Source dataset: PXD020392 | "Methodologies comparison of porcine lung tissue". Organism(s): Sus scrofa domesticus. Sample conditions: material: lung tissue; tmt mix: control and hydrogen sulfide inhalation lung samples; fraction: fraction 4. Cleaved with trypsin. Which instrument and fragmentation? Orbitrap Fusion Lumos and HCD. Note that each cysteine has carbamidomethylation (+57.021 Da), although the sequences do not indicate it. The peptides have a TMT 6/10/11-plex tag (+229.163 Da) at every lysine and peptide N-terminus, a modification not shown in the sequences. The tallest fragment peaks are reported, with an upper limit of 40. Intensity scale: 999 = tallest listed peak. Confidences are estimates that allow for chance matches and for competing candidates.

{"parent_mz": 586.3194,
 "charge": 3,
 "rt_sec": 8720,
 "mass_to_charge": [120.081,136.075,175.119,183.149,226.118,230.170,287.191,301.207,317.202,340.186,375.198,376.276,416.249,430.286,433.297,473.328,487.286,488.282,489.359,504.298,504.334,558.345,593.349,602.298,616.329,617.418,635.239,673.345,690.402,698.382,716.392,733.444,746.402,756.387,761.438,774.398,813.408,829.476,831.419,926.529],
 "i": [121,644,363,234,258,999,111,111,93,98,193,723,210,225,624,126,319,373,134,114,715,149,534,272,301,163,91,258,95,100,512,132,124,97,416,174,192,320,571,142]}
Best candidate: WAEGTGPLEVLAER
Confidence: near certain, 99%
Not ruled out: none close
Modifications: only the fixed ones
Precursor mass error: +0.3 ppm
Share of listed intensity explained: 47%
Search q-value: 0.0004
Residues whose order the peaks leave open: E9-V10, A12-E13
Fragment matches:
ion	m/z
y1	175.119
y3	375.198
y4	488.282
y6	716.392
y7	829.476
y8	926.529
b1	416.249
b2	487.286
b3	616.329
b4	673.345
b5	774.398
b6	831.419
y6-H2O	698.382
b5-H2O	756.387
b6-H2O	813.408
a5	746.402
internal PLE	340.186
whole tag	230.170